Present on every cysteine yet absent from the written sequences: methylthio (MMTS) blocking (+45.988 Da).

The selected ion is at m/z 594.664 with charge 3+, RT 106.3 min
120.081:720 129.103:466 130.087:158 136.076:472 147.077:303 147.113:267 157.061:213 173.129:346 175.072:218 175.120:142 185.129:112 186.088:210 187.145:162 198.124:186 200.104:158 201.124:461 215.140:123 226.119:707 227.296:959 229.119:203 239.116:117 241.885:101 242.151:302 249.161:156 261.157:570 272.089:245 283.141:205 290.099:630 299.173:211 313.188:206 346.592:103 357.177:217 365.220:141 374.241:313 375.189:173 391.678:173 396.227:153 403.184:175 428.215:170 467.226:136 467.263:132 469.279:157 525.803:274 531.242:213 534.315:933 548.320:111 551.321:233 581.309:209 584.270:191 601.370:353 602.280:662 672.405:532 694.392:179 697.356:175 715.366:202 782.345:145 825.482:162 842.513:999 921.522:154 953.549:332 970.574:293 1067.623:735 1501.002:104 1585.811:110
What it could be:
1. SSDLQALPQGLANLLNK (0.99)
PTMs: none | Theoretical neutral mass: 1780.9683 Da | Share of listed intensity explained: 73% | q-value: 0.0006 | Measured neutral mass: 1780.970 Da | Specificity: one end was not made by the enzyme | Order not shown by the fragments: G10-L11, N13-L14
Peak identities:
y_1	147.113
y_2	261.157
y_3	374.241
y_5	601.370
y_6	672.405
y_8	842.513
y_9	970.574
y_10	1067.623
y_10²⁺	534.315
b_2	175.072
b_3	290.099
b_4	403.184
b_5	531.242
b_6	602.280
b_7	715.366
y_1-H2O	129.103
y_1-NH3	130.087
y_8-NH3	825.482
y_9-NH3	953.549
y_10-NH3²⁺	525.803
b_2-H2O	157.061
b_3-H2O	272.089
b_6-H2O	584.270
b_7-H2O	697.356
a_2	147.077
a_4	375.189
int. AL	185.129
int. QG	186.088
int. PQ-CO	198.124
int. QA	200.104
int. DL-CO	201.124
int. PQ	226.119
int. DL	229.119
int. LQ	242.151
int. PQG	283.141
int. QGL	299.173
int. LQA	313.188
int. DLQ	357.177
int. LPQG	396.227
int. DLQA	428.215
int. PQGLA	467.263
int. PQGLAN	581.309

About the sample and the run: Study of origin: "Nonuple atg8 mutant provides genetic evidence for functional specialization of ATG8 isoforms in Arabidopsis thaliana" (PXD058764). Sample: Arabidopsis thaliana. Sample details: strain: Col-0; material: seedlings, 7-day-old; extract: streptavidin pull-down of biotinylated proteins, on-bead trypsin digest. enzyme=trypsin. Spectra from Orbitrap Exploris 480, fragmentation method HCD.